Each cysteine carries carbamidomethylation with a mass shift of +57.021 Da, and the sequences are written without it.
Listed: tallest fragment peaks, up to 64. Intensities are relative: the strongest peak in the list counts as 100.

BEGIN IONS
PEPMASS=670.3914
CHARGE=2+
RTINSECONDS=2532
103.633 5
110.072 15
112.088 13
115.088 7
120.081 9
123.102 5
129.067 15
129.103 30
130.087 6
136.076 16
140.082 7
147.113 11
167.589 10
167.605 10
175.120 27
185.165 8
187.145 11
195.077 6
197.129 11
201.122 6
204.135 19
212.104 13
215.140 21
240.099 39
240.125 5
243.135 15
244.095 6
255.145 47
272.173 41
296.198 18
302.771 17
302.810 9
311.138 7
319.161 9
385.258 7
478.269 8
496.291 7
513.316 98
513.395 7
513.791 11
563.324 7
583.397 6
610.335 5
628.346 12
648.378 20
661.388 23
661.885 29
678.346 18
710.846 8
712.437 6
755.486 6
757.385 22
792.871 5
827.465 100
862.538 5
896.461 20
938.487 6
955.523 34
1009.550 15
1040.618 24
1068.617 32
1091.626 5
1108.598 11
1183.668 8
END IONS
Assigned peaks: 175.120 y1 +R, 272.173 y2 +P, 385.258 y3 +I, 513.316 y4 +Q, 628.346 y5 +D, 757.385 y6 +E, 513.791 y8++ +LR, 563.324 y9++ +V, 215.140 b2 +LT, 583.397 b5 +VLR, 712.437 b6 +E, 827.465 b7 +D, 955.523 b8 +Q, 478.269 b8++, 1068.617 b9 +I, 255.145 y2-NH3, 496.291 y4-NH3, 610.335 y5-H2O, 896.461 y7-NH3, 1009.550 y8-NH3, 197.129 b2-H2O, 296.198 b3-H2O, 938.487 b8-NH3, 187.145 a2, 1040.618 a9, 661.388 precursor-H2O++, 661.885 precursor-NH3++, 201.122 internal-TV, 244.095 internal-DQ, 112.088 immonium R-NH3
Candidate: LTVLREDQIPR (near certain, 99%)
Cleavages seen: 8 of 10

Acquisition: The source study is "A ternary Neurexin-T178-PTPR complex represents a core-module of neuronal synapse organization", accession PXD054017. The study covers Mus musculus and Rattus norvegicus. Proteins were cut into peptides with trypsin. Spectra were acquired by HCD fragmentation.